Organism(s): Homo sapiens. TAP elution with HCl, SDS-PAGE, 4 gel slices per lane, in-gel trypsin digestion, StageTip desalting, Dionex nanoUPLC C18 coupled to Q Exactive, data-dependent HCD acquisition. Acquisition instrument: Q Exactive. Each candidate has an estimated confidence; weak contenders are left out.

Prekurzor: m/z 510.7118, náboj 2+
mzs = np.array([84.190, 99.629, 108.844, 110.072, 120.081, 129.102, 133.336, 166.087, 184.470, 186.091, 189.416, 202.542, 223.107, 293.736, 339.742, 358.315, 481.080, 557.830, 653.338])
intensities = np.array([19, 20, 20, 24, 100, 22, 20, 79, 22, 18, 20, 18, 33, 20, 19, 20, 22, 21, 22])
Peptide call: unidentified
Observed mass: 1019.409 Da